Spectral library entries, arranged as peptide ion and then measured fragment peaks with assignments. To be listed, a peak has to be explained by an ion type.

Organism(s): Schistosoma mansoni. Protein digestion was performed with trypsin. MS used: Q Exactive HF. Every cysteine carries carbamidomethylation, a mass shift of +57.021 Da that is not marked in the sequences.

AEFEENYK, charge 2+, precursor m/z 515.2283
[120.081,625] (F immonium), [129.102,326] (y1-H2O), [136.075,277] (Y immonium), [173.092,999] (a2), [201.086,315] (b2), [348.158,316] (b3), [424.218,261] (y3), [553.261,400] (y4)
[682.305,373] (y5), [829.373,992] (y6)
Probability: 0.99

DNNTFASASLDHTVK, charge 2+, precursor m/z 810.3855
[120.081,56] (F immonium), [129.102,104] (y1-H2O), [147.112,111] (y1), [216.097,46] (int. NT), [230.077,325] (b2), [327.094,89] (b3-NH3), [344.120,90] (b3), [427.157,267] (b4-H2O)
[428.139,57] (b4-NH3), [445.168,136] (b4), [466.279,154] (y4-H2O), [484.287,309] (y4), [574.229,67] (b5-H2O), [599.318,67] (y5), [712.399,60] (y6), [799.428,269] (y7)
[870.469,231] (y8), [939.492,66] (y9-H2O), [957.496,770] (y9), [1010.527,182] (y10-H2O), [1028.533,999] (y10), [1157.589,93] (y11-H2O), [1175.600,690] (y11), [1276.650,173] (y12)
Probability: 0.99

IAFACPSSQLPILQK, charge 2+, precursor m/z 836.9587
[120.079,294] (F immonium), [133.043,134] (C(cam) immonium), [157.133,66] (a2), [183.149,51] (int. LP-CO), [185.128,197] (b2), [191.118,53] (int. AF-CO), [211.144,65] (int. LP), [219.112,125] (int. AF)
[232.075,60] (int. AC), [242.149,46] (int. QL), [258.144,60] (y2-NH3), [275.171,73] (y2), [290.150,66] (int. AFA), [332.196,251] (b3), [379.142,81] (int. FAC), [388.255,125] (y3)
[400.181,76] (int. PSSQ), [403.234,65] (b4), [452.286,79] (int. QLPI), [513.267,139] (int. PSSQL), [598.392,712] (y5), [711.475,132] (y6), [926.563,101] (y8), [1013.599,101] (y9)
[1110.649,999] (y10), [1270.684,155] (y11)
Probability: 0.99

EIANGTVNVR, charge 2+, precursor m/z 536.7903
[84.045,250] (E-H2O immonium), [86.097,999] (L/I immonium), [102.055,215] (a1), [175.119,470] (y1), [215.139,617] (a2), [470.272,118] (y4-NH3), [487.298,209] (y4), [645.366,457] (y6)
[759.405,359] (y7), [830.448,749] (y8)
Probability: 0.99